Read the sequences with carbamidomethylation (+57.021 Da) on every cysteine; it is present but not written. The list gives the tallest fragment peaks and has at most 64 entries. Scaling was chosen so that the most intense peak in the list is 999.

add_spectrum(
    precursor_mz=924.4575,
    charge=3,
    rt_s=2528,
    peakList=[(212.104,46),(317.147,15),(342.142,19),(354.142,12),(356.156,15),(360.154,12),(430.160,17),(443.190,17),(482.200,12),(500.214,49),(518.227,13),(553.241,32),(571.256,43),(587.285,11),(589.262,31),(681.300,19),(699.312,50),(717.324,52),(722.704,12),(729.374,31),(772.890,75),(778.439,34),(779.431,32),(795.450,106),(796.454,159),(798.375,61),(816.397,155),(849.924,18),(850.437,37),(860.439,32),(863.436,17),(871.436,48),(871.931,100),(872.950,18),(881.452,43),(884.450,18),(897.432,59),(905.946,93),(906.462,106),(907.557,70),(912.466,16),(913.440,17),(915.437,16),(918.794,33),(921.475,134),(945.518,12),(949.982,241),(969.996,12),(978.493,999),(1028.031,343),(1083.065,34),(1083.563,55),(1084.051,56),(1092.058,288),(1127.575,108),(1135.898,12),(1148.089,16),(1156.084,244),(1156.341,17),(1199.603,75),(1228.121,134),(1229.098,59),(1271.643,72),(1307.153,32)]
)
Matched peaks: y14²⁺ (729.37), y15²⁺ +S (772.89), y17²⁺ +IS (872.95), y18²⁺ +P (921.48), y19²⁺ +G (949.98), y20²⁺ +G (978.49), y21²⁺ +V (1028.03), y22²⁺ +Q (1092.06), y23²⁺ +A (1127.58), y24²⁺ +G (1156.08), y25²⁺ +S (1199.60), y26²⁺ +G (1228.12), y27²⁺ +S (1271.64), y28²⁺ +A (1307.15), b4 (317.15), b7 +GSG (518.23), b8 +A (589.26), b9 +Q (717.32), b10 +V (816.40), y18-H2O²⁺ (912.47), y20-NH3²⁺ (970.00), y22-H2O²⁺ (1083.07), y22-NH3²⁺ (1083.56), b3-H2O (212.10), b5-H2O (356.16), b6-H2O (443.19), b7-H2O (500.21), b8-H2O (571.26), b9-H2O (699.31), b10-H2O (798.38), parent-NH3³⁺ (918.79)
Putative IDs:
1. ASASGSGAQVGGPISSGSSASSVTVTRSYR - probable
Modified residues: none
Formula: C112H187N37O45
Theoretical neutral mass: 2770.3482 Da
Precursor error: +0.9 ppm
Share of listed intensity explained: 73%
Protein match: Prelamin-A/C (LMNA, P02545)
Protein positions: 598-627
Taxon: Homo sapiens

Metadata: The sample derives from Homo sapiens. Cleavage enzyme: trypsin. These are HCD spectra.